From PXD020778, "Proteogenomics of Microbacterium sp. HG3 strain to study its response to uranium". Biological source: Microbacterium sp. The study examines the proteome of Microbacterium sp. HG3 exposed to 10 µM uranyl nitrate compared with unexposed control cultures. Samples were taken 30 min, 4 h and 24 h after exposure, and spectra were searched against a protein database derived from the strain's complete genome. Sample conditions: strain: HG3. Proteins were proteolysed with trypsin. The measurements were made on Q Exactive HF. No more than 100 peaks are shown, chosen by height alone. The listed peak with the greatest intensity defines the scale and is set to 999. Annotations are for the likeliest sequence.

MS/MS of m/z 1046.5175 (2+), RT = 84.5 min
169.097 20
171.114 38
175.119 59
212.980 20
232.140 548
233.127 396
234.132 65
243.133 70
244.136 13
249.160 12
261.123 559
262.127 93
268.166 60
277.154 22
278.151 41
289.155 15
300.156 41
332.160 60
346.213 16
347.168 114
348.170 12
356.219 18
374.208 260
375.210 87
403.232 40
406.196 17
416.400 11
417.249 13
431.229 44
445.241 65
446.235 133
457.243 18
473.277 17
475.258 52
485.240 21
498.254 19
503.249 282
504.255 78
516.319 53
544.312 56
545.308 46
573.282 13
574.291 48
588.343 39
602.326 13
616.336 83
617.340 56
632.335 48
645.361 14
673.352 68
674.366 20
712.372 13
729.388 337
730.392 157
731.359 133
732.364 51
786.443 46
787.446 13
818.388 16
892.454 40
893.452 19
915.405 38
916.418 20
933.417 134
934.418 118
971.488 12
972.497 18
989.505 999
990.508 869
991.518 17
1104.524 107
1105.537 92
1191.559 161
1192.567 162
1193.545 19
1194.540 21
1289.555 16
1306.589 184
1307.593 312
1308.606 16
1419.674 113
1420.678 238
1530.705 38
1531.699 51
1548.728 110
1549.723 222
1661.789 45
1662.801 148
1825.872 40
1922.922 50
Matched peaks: 175.119 y1 +R | 232.140 y2 +G | 347.168 y3 +D | 446.235 y4 +V | 545.308 y5 +V | 632.335 y6 +S | 729.388 y7 +P | 892.454 y8 +Y | 989.505 y9 +P | 1104.524 y10 +D | 1191.559 y11 +S | 1306.589 y12 +D | 1419.674 y13 +L | 1548.728 y14 +E | 1661.789 y15 +L | 171.114 b2 +VA | 268.166 b3 +P | 431.229 b4 +Y | 544.312 b5 +L | 673.352 b6 +E | 786.443 b7 +L | 971.488 y9-H2O | 1289.555 y12-NH3 | 1530.705 y14-H2O | 1531.699 y14-NH3 | 403.232 a4 | 516.319 a5 | 645.361 a6 | 169.097 internal-AP | 233.127 internal-PY-CO | 243.133 internal-LE | 249.160 internal-YL-CO | 261.123 internal-PY | 277.154 internal-YL | 332.160 internal-APY | 356.219 internal-LEL | 374.208 internal-PYL | 406.196 internal-YLE | 445.241 internal-APYL | 498.254 internal-PSVVD | 503.249 internal-PYLE | 616.336 internal-PYLEL | 731.359 internal-PYLELD | 234.132 internal-PY-CO 13C | 244.136 internal-LE 13C | 262.127 internal-PY 13C | 348.170 y3 13C | 375.210 internal-PYL 13C | 504.255 internal-PYLE 13C | 617.340 internal-PYLEL 13C | 730.392 y7 13C | 732.364 internal-PYLELD 13C | 787.446 b7 13C | 893.452 y8 13C | 990.508 y9 13C | 991.518 y9 13C2 | 1105.537 y10 13C | 1192.567 y11 13C
Best match: VAPYLELDSDPYPSVVDGR
Reliability: 0.99
Formula: C94H142N22O32; Monoisotopic mass: 2091.0161 Da; Precursor mass error: +2.1 ppm; Intensity explained: 80%; Backbone bonds with an ion: 17 of 18; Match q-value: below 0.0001; Neutral mass: 2091.020 Da; Residues the ladder does not order: V1-A2